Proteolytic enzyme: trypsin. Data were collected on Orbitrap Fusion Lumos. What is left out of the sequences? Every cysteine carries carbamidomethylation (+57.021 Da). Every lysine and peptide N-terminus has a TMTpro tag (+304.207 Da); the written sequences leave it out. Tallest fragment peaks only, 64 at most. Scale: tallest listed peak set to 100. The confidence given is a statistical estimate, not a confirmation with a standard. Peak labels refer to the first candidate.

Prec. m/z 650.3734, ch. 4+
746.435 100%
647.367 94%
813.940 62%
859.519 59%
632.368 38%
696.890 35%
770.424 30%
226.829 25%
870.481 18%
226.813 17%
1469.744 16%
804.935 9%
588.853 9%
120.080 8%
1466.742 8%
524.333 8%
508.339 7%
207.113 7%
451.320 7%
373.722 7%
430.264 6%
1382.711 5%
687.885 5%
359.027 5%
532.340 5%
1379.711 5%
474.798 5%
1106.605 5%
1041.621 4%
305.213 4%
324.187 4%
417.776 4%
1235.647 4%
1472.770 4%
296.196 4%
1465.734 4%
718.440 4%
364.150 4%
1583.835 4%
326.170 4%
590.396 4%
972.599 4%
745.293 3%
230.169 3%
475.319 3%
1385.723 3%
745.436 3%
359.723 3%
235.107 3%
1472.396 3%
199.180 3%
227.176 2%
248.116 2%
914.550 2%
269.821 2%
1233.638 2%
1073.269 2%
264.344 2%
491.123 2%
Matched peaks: 451.320 y1 +K | 417.776 y4^2+ +NIR | 474.798 y5^2+ +N | 524.333 y6^2+ +V | 588.853 y7^2+ +E | 632.368 y8^2+ +S | 696.890 y9^2+ +E | 770.424 y10^2+ +F | 813.940 y11^2+ +S | 870.481 y12^2+ +I | 475.319 b2 +GL | 532.340 b3 +G | 647.367 b4 +D | 746.435 b5 +V | 859.519 b6 +L | 972.599 b7 +I | 590.396 y2-17 | 687.885 y9-18^2+ | 804.935 y11-18^2+ | 1041.621 b8-18 | 718.440 a5 | 199.180 internal LI-28 | 207.113 internal SF-28 | 227.176 internal LI | 235.107 internal SF | 364.150 internal SFE | 120.080 immonium F | 305.213 tag ion
Peptide call: GLGDVLISFESEVNNIRK
Reliability: 99%
Calculated mass: 2597.4674 Da
Backbone bonds with an ion: 14 of 17
Precursor neutral mass: 2597.464 Da
Order not shown by the fragments: G1-L2, N15-R17